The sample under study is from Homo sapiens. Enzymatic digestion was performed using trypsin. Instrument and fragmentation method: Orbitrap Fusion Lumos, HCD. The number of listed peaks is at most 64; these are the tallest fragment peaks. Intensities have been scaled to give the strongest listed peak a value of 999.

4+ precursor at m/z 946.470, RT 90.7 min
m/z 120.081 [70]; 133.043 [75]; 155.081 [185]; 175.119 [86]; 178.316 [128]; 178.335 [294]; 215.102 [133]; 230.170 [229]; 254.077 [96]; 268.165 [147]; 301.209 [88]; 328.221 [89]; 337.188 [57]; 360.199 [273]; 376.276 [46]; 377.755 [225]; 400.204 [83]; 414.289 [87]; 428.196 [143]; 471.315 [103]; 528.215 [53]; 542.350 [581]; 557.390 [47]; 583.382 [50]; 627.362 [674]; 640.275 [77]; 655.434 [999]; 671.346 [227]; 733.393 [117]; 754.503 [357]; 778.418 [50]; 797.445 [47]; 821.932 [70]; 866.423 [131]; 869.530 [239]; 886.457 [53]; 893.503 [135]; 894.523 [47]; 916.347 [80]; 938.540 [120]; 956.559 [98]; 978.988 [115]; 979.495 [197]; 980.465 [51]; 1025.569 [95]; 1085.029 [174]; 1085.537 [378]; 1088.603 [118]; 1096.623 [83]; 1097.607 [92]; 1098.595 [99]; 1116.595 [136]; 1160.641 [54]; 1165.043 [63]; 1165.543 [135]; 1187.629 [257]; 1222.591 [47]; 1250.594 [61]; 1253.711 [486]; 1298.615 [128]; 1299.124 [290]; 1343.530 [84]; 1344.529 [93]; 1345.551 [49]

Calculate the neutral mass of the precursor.
A neutral mass of 3781.851 Da follows from (m/z − 1.00728) × 4.

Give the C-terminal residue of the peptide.
R, that is, arginine.

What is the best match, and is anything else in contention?
* (tmt)-ALGALVDSC(cam)APGLC(cam)PDWESWDPQK(tmt)PVDNAR [near certain]

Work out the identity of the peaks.
133.043 immonium C(cam), 155.081 internal PG, 175.119 y1, 215.102 internal VD, 230.170 intact tag, 268.165 internal PGL, 301.209 b1, 360.199 y3, 414.289 b2, 428.196 internal PGLC(cam), 471.315 b3, 542.350 b4, 627.362 y9++, 640.275 internal PGLC(cam)PD, 655.434 b5, 671.346 y6, 754.503 b6, 869.530 b7, 894.523 internal PQK(tmt)PVD, 938.540 b8-H2O, 956.559 b8, 978.988 y14++, 979.495 y14++ iso1, 1085.029 y16++, 1085.537 y16++ iso1, 1088.603 a9, 1098.595 b9-H2O, 1116.595 b9, 1165.043 y17++, 1165.543 y17++ iso1, 1187.629 b10, 1253.711 y9, 1298.615 y20++, 1299.124 y20++ iso1